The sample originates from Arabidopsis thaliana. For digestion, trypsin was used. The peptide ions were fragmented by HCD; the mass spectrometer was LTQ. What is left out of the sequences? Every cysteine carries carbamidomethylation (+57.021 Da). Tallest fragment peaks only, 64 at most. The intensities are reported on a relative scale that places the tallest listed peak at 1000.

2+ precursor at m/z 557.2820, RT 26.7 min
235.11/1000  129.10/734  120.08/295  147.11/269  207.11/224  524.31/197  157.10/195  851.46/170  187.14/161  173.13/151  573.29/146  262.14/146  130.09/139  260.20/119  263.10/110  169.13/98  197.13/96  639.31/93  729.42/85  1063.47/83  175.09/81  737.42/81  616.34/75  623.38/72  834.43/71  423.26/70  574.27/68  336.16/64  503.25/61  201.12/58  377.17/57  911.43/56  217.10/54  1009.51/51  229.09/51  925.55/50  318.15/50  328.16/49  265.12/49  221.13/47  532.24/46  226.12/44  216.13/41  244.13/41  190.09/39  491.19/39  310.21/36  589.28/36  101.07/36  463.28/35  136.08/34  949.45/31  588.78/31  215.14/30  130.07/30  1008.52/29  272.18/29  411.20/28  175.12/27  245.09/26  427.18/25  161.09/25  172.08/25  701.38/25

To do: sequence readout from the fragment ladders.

The neutral mass calculated from the precursor m/z 557.2820 and charge 2+ is 1112.549 Da.

y-ion ladder, read starting at the C-terminus, from H2O plus a proton (19.018):
y1 147.11: +128.09 = K
y2 260.20: +113.09 = L/I
y3 423.26: +163.06 = Y
y4 524.31: +101.05 = T
y5 623.38: +99.07 = V
y6 737.42: +114.04 = N
y7 851.46: +114.04 = N
From the end of the y ladder to the whole peptide (MH+): 262.10 = perhaps D + F, or M + M (order unknown)

Take a proton (1.007) as the start and read the b series from the N-terminus:
b2 263.10: +262.09 = perhaps D + F, or M + M (order unknown)
b4 491.19: +228.09 = perhaps M + P, or N + N (order unknown)

These singly charged ions give only part of the sequence: {262.09}NNVTYLK. L stands for leucine or isoleucine, which have the same mass.

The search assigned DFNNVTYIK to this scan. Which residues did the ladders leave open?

262.09 = DF (calculated 262.095)
Peptide mass: 1112.550 Da (calculated).

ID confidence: almost certain
Fragment ions:
- 235.11: a2
- 129.10: y1-H2O
- 120.08: imm. F
- 147.11: y1
- 524.31: y4
- 851.46: y7
- 173.13: VT-CO internal
- 130.09: y1-NH3
- 260.20: y2
- 263.10: b2
- 737.42: y6
- 623.38: y5
- 834.43: y7-NH3
- 423.26: y3
- 201.12: VT internal
- 229.09: NN internal
- 328.16: NNV internal
- 265.12: TY internal
- 491.19: b4
- 136.08: imm. Y
- 245.09: b2-H2O
Probably mixed in: GVSFTIDCSKPVDDK, 3+, precursor 556.60. Ions: b2 157.10, b3 244.13, y2 262.14, y3 377.17, y5 573.29, y6 701.38, y9 1063.47